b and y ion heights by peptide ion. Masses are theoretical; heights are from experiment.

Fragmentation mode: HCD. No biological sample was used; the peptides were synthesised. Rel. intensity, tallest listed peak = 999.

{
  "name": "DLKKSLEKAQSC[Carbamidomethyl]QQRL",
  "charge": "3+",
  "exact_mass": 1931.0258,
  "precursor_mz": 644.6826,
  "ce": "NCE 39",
  "peaks": [[791.383, 999, "y6"], [990.479, 791, "y8"], [919.441, 779, "y7"], [704.351, 387, "y5"], [788.417, 324, "y13^2"], [1118.573, 281, "y9"], [724.370, 228, "y12^2"], [544.320, 196, "y4"], [132.102, 184, "y1"], [559.790, 180, "y9^2"], [416.262, 179, "y3"], [288.203, 162, "y2"], [229.118, 152, "b2"], [1247.616, 138, "y10"], [852.465, 108, "y14^2"], [680.854, 96, "y11^2"], [814.467, 88, "b7"], [572.340, 82, "b5"], [507.303, 61, "b9^2"], [357.213, 60, "b3"], [624.312, 59, "y10^2"], [396.195, 55, "y6^2"]]
}

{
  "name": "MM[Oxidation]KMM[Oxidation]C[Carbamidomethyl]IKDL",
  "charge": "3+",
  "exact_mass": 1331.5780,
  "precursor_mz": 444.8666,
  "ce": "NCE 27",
  "peaks": [[601.276, 999, "y9^2"], [527.758, 387, "y8^2"], [132.102, 332, "y1"], [375.224, 176, "y3"], [648.339, 113, "y5"], [247.129, 105, "y2"], [407.178, 102, "b3"], [279.083, 67, "b2"], [926.414, 63, "y7"], [488.308, 49, "y4"], [958.369, 47, "b7"], [795.374, 39, "y6"], [398.191, 21, "y6^2"], [543.735, 18, "b8^2"], [685.254, 17, "b5"]]
}

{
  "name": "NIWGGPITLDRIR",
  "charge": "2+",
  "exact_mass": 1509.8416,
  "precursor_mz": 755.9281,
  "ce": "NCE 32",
  "peaks": [[642.365, 999, "y11^2"], [444.304, 824, "y3"], [228.134, 634, "b2"], [175.119, 506, "y1"], [1097.643, 292, "y10"], [549.325, 173, "y10^2"], [492.303, 172, "y8^2"], [1283.722, 168, "y11"], [288.203, 157, "y2"], [414.214, 149, "b3"], [520.814, 145, "y9^2"], [698.907, 141, "y12^2"], [1223.653, 125, "b11"], [1336.737, 84, "b12"], [471.235, 83, "b4"], [1040.621, 80, "y9"], [983.600, 77, "y8"], [773.463, 68, "y6"], [1067.552, 47, "b10"], [528.257, 44, "b5"], [559.331, 33, "y4"], [672.415, 29, "y5"]]
}

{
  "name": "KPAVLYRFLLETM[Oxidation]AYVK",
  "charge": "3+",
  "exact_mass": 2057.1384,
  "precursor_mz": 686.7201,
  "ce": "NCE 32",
  "peaks": [[965.529, 999, "y16^2"], [147.113, 550, "y1"], [917.003, 430, "y15^2"], [246.181, 360, "y2"], [881.484, 289, "y14^2"], [825.458, 273, "b14^2"], [831.950, 256, "y13^2"], [226.155, 200, "b2"], [409.245, 149, "y3"], [789.939, 142, "b13^2"], [775.408, 141, "y12^2"], [480.282, 108, "y4"], [857.407, 92, "y7"], [728.365, 91, "y6"], [906.990, 88, "b15^2"], [665.898, 74, "b11^2"], [956.524, 70, "b16^2"], [396.261, 70, "b4"], [297.192, 68, "b3"], [693.876, 68, "y11^2"], [615.826, 53, "y10^2"], [601.376, 50, "b10^2"], [970.491, 49, "y8"], [544.834, 48, "b9^2"], [488.292, 33, "b8^2"], [1386.745, 29, "y11"]]
}

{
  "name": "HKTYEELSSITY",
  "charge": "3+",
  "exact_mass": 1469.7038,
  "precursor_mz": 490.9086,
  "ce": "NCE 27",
  "peaks": [[182.081, 999, "y1"], [283.129, 470, "y2"], [538.256, 185, "b9^2"], [1075.505, 137, "b9"], [451.224, 128, "b7^2"], [645.322, 96, "b11^2"], [901.441, 92, "b7"], [788.357, 87, "b6"], [812.404, 85, "y7"], [494.740, 72, "b8^2"], [988.473, 38, "b8"], [266.161, 32, "b2"]]
}

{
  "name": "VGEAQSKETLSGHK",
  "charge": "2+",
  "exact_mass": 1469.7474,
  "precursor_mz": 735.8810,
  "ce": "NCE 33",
  "peaks": [[986.527, 999, "y9"], [686.347, 908, "y13^2"], [593.315, 799, "y11^2"], [286.140, 491, "b3"], [771.400, 478, "y7"], [428.225, 426, "y4"], [899.495, 393, "y8"], [642.357, 382, "y6"], [357.177, 381, "b4"], [662.828, 346, "b13^2"], [1114.585, 314, "y10"], [657.836, 309, "y12^2"], [341.193, 279, "y3"], [284.172, 262, "y2"], [157.097, 244, "b2"], [1187.590, 208, "b12"], [541.309, 188, "y5"], [147.113, 181, "y1"], [1185.622, 180, "y11"], [485.235, 173, "b5"], [829.405, 154, "b8"], [557.796, 152, "y10^2"], [1043.537, 126, "b10"], [1324.649, 107, "b13"], [1130.569, 70, "b11"], [930.453, 70, "b9"], [700.362, 69, "b7"], [493.767, 64, "y9^2"], [1314.665, 62, "y12"], [572.267, 61, "b6"], [1371.686, 32, "y13"]]
}

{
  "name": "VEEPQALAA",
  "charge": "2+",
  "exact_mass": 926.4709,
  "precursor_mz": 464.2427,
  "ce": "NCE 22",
  "peaks": [[654.309, 999, "b6"], [767.393, 750, "b7"], [161.092, 608, "y2"], [838.430, 150, "b8"], [229.118, 130, "b2"], [583.272, 101, "b5"], [570.325, 67, "y6"], [274.176, 64, "y3"], [358.161, 61, "b3"], [345.213, 30, "y4"], [699.367, 25, "y7"]]
}

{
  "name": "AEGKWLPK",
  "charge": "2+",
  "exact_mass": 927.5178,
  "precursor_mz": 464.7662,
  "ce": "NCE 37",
  "peaks": [[244.166, 999, "y2"], [147.113, 243, "y1"], [201.087, 221, "b2"], [728.445, 189, "y6"], [357.250, 156, "y3"], [543.329, 124, "y4"], [572.283, 123, "b5"], [685.367, 112, "b6"], [364.726, 68, "y6^2"], [386.203, 61, "b4"], [857.488, 28, "y7"], [429.248, 23, "y7^2"], [258.108, 22, "b3"], [671.424, 18, "y5"], [336.216, 12, "y5^2"], [782.420, 8, "b7"]]
}

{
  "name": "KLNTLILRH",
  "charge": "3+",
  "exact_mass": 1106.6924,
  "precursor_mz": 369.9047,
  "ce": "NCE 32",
  "peaks": [[425.262, 999, "y3"], [538.346, 962, "y4"], [156.077, 301, "y1"], [457.277, 227, "b4"], [651.430, 167, "y5"], [312.178, 165, "y2"], [752.478, 105, "y6"], [570.361, 98, "b5"], [356.229, 75, "b3"], [269.677, 62, "y4^2"], [866.521, 54, "y7"], [242.186, 45, "b2"], [213.135, 36, "y3^2"], [683.445, 18, "b6"], [376.742, 17, "y6^2"], [326.219, 14, "y5^2"], [490.306, 13, "y8^2"], [796.529, 11, "b7"]]
}

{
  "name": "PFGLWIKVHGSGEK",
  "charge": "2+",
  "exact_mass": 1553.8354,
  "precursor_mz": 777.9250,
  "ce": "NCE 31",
  "peaks": [[302.150, 999, "b3"], [1140.616, 867, "y10"], [841.453, 835, "y8"], [614.289, 694, "y6"], [954.537, 694, "y9"], [713.358, 607, "y7"], [415.234, 577, "b4"], [655.864, 549, "y12^2"], [477.230, 523, "y5"], [729.399, 504, "y13^2"], [714.397, 470, "b6"], [601.313, 463, "b5"], [1310.722, 393, "y12"], [245.128, 324, "b2"], [704.872, 220, "b13^2"], [570.812, 163, "y10^2"], [941.561, 147, "b8"], [147.113, 135, "y1"], [1078.620, 110, "b9"], [420.209, 101, "y4"], [1253.700, 96, "y11"], [627.354, 91, "y11^2"], [1457.790, 80, "y13"], [1408.737, 43, "b13"], [276.155, 31, "y2"], [1222.673, 29, "b11"], [1135.641, 27, "b10"], [477.772, 25, "y9^2"], [640.351, 22, "b12^2"], [611.840, 20, "b11^2"], [1279.695, 19, "b12"]]
}

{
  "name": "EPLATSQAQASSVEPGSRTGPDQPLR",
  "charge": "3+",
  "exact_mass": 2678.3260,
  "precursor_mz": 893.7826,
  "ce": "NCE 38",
  "peaks": [[513.314, 999, "y4"], [640.839, 719, "y12^2"], [976.993, 352, "y19^2"], [1084.527, 329, "b11"], [1084.538, 329, "y21^2"], [877.445, 308, "y17^2"], [1135.062, 287, "y22^2"], [941.474, 223, "y18^2"], [841.926, 217, "y16^2"], [175.119, 212, "y1"], [1170.581, 186, "y23^2"], [1041.022, 143, "y20^2"], [385.256, 116, "y3"], [798.399, 94, "b8"], [798.410, 94, "y15^2"], [977.977, 80, "b20^2"], [883.463, 77, "y8"], [411.224, 70, "b4"], [1227.123, 68, "y24^2"], [1171.559, 68, "b12"], [227.103, 66, "b2"], [705.360, 63, "y13^2"], [782.416, 61, "y7"], [754.894, 47, "y14^2"], [1280.671, 44, "y12"], [340.187, 33, "b3"], [512.271, 25, "b5"], [725.394, 22, "y6"], [599.304, 11, "b6"], [592.313, 9, "y11^2"]]
}